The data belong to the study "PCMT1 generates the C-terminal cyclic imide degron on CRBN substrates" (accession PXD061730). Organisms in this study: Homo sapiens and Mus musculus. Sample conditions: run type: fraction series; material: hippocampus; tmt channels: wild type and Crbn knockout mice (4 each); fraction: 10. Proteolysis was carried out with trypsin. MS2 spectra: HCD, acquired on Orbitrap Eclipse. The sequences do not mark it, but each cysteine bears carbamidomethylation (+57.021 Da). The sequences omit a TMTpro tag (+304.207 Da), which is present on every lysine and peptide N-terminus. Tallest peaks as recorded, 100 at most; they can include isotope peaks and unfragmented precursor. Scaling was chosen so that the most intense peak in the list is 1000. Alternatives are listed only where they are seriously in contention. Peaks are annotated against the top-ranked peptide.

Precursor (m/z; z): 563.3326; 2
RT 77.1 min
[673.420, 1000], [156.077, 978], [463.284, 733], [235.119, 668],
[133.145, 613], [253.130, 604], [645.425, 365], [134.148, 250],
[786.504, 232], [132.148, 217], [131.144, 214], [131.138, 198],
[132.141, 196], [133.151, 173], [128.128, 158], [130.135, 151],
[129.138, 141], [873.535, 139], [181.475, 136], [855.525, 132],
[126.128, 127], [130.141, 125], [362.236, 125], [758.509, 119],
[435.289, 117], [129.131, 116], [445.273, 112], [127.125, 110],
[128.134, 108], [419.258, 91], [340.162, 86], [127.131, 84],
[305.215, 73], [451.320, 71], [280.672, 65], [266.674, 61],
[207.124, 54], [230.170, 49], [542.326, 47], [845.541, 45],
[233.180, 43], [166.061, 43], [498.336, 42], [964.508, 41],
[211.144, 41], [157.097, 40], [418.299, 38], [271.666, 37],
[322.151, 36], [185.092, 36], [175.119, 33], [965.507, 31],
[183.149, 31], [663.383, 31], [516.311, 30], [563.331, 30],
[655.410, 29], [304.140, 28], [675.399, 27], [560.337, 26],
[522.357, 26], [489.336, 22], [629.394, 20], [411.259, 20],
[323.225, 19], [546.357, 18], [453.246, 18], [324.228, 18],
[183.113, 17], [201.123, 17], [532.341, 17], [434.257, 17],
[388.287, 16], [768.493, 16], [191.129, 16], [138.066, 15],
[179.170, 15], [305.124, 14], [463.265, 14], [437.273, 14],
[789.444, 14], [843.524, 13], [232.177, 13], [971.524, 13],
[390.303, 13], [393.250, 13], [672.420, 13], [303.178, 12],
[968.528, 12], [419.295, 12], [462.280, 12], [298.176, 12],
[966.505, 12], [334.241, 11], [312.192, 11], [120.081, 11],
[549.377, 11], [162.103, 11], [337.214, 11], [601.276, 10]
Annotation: 126.128 [reporter], 127.125 [reporter], 127.131 [reporter], 128.128 [reporter], 128.134 [reporter], 129.131 [reporter], 129.138 [reporter], 130.135 [reporter], 130.141 [reporter], 131.138 [reporter], 131.144 [reporter], 132.141 [reporter], 132.148 [reporter], 133.145 [reporter], 133.151 [reporter], 134.148 [reporter], 138.066 [y1-H2O], 156.077 [y1], 157.097 [internal-SP-CO], 183.113 [internal-IS-H2O], 183.149 [internal-PL-CO], 185.092 [internal-SP], 201.123 [internal-IS], 211.144 [internal-PL], 235.119 [y2-H2O], 253.130 [y2], 298.176 [internal-ISP], 305.215 [cleaved tag], 312.192 [internal-TPL], 322.151 [y3-H2O], 324.228 [internal-PLI], 334.241 [a1], 340.162 [y3], 362.236 [b1], 411.259 [internal-PLIS], 435.289 [a2], 445.273 [b2-H2O], 453.246 [y4], 463.284 [b2], 532.341 [a3], 542.326 [b3-H2O], 560.337 [b3], 563.331 [parent²⁺], 645.425 [a4], 655.410 [b4-H2O], 663.383 [y6], 673.420 [b4], 758.509 [a5], 768.493 [b5-H2O], 786.504 [b5], 845.541 [a6], 855.525 [b6-H2O], 873.535 [b6]
Leading candidate: GTPLISPH [99%]
Calculated mass: 1124.6514 Da | Precursor error: -0.7 ppm | Intensity explained: 87% | Cleavages seen: 7 of 7 | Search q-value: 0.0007 | From protein: Fatty acid synthase (Fasn, P19096) | Location: 826-833 | Observed mass: 1124.651 Da | Stretches of unproven order: none